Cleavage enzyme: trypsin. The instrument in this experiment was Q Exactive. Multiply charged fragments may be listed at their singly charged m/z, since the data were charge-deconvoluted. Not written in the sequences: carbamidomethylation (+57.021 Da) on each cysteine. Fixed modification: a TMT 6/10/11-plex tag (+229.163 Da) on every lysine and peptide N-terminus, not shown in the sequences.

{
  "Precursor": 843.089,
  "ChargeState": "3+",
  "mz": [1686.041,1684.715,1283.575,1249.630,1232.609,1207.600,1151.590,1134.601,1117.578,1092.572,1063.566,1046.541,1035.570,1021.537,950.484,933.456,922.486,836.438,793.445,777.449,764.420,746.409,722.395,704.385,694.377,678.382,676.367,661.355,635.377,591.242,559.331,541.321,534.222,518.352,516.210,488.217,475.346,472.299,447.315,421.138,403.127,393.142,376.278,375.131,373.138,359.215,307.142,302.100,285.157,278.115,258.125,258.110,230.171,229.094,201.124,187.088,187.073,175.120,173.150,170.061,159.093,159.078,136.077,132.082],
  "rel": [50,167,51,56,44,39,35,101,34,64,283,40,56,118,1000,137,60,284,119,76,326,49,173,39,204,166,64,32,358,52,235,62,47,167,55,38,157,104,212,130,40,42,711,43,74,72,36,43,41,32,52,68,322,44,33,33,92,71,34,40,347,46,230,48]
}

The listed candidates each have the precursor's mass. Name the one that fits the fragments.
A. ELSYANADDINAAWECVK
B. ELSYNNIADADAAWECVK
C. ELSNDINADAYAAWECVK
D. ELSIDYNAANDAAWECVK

The answer is ELSYNNIADADAAWECVK, option B. Looking at matched b and y ions, we get 11 for A, 16 for B, 10 for C and 11 for D.

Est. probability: 0.99
Fragment annotation: Imm-Y 136.077 | internal AD-CO 159.078 | Imm-W 159.093 | internal AD 187.073 | internal LS 201.124 | internal NN 229.094 | tag ion 230.171 | internal ADA 258.110 | internal AW 258.125 | internal YN 278.115 | internal DAD 302.100 | b1 359.215 | internal ADAD 373.138 | y1 376.278 | b2 472.299 | y2 475.346 | b3-H2O 541.321 | b3 559.331 | y3 635.377 | b4-H2O 704.385 | b4 722.395 | y4-H2O 746.409 | y4 764.420 | b5 836.438 | a6 922.486 | b6-NH3 933.456 | b6 950.484 | y6 1021.537 | a7 1035.570 | b7-NH3 1046.541 | b7 1063.566 | y7 1092.572 | b8-NH3 1117.578 | b8 1134.601 | y8 1207.600 | b9-NH3 1232.609 | b9 1249.630